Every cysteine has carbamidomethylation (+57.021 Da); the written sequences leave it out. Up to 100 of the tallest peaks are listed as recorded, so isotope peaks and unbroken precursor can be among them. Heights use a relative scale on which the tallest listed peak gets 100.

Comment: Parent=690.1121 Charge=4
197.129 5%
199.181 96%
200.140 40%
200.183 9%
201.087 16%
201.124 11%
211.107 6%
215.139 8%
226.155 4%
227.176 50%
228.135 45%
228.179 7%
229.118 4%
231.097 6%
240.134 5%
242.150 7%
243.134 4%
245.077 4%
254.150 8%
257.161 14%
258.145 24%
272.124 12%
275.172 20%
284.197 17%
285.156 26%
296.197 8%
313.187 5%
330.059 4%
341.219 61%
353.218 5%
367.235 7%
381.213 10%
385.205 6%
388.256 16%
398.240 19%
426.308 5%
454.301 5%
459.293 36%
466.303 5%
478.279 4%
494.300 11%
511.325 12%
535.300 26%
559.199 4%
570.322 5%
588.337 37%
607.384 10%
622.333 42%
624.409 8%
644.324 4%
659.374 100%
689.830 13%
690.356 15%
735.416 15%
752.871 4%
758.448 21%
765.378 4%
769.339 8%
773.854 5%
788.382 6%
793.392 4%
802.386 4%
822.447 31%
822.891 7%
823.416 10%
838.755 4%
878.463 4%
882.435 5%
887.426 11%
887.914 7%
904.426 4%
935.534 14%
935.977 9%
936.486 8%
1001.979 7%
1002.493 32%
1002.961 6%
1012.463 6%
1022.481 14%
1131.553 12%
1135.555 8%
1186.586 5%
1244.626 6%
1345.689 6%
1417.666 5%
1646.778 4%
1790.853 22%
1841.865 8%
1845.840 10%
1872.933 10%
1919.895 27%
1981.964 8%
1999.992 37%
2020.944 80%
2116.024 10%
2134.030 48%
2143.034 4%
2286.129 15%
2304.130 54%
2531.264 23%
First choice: no confident match
Measured neutral mass: 2756.419 Da

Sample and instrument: Organism(s): Mus musculus. Peptides were produced with trypsin as the protease. Source instrument: timsTOF. Fragment peaks have been charge-reduced to 1+ wherever their charge could be determined.